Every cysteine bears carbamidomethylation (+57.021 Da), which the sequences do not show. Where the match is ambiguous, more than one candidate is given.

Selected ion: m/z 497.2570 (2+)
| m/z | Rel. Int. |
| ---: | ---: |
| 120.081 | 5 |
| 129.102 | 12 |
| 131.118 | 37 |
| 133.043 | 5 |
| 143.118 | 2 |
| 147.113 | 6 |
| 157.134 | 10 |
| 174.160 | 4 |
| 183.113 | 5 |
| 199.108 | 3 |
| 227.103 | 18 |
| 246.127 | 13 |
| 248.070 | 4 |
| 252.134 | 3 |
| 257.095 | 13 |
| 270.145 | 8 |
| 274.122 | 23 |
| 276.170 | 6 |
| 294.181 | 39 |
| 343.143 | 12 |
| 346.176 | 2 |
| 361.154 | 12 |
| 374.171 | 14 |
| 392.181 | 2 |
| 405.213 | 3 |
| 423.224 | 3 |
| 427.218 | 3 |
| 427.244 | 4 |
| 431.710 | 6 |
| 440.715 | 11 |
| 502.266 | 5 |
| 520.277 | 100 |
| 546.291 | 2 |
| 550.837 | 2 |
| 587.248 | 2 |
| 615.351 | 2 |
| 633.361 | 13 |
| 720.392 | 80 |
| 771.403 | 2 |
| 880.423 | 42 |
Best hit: LCSLPEFK
Probability correct: 99%
Alternatives: none found
Modified residues: only the fixed ones; Chemical formula: C45H72N10O13S; Theoretical neutral mass: 992.5001 Da; Error: -0.7 ppm; Matched intensity: 82%; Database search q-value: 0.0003; Stretches of unproven order: none
Assigned peaks: 147.113: y1; 294.181: y2; 423.224: y3; 520.277: y4; 633.361: y5; 720.392: y6; 880.423: y7; 440.715: y7(2+); 274.122: b2; 361.154: b3; 129.102: y1-H2O; 276.170: y2-H2O; 405.213: y3-H2O; 502.266: y4-H2O; 615.351: y5-H2O; 431.710: y7-H2O(2+); 343.143: b3-H2O; 246.127: a2; 199.108: internal PE-CO; 227.103: internal PE; 248.070: internal CS; 374.171: internal PEF; 427.218: internal SLPE; 120.081: imm F; 133.043: imm C(cam)

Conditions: The sample under study is from Candida albicans. Experimental condition: strain: SC5314; material: biofilm-derived extracellular vesicles; medium: RPMI 1640 with HEPES; time: 48 h biofilm growth. Protease for the digest: trypsin. Measurements were performed with Q Exactive HF as the instrument.